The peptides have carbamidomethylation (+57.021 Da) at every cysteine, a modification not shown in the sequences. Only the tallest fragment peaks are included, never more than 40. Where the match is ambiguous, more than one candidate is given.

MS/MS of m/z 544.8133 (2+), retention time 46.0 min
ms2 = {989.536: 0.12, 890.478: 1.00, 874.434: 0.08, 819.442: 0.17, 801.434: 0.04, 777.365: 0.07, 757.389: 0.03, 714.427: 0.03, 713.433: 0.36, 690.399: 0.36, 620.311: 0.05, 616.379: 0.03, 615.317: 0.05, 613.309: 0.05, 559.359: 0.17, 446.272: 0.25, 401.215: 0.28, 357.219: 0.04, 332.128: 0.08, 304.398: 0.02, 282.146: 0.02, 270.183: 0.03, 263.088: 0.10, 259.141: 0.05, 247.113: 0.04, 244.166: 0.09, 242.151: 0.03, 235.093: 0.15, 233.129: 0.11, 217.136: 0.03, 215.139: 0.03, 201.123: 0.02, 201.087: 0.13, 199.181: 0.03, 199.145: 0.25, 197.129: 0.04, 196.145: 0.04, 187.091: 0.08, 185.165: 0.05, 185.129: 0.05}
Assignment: VVAEMLGLTR - confident
Modified residues: none; Theoretical neutral mass: 1087.6060 Da; Explained intensity: 65%; Bond coverage: 6 of 9; Precursor neutral mass: 1087.612 Da; Stretches of unproven order: G7-R10
Annotation: 197.13 [int LT-H2O]; 199.15 [b2]; 201.09 [int AE]; 215.14 [int LT]; 259.14 [y2-NH3]; 270.18 [b3]; 332.13 [int AEM]; 401.22 [y7-H2O^2]; 446.27 [y4]; 559.36 [y5]; 690.40 [y6]; 801.43 [y7-H2O]; 819.44 [y7]; 890.48 [y8]; 989.54 [y9]

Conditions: Conditions of this sample: organism: Escherichia coli prey with Bdellovibrio bacteriovorus predator; strain: B. bacteriovorus HD100 Δbd0875 on E. coli S17-1; material: empty bdelloplasts enriched by Percoll gradient; genotype: predator deletion of bd0875 (MIDAS adhesin). Proteolysis: trypsin. Setup: Q Exactive, HCD.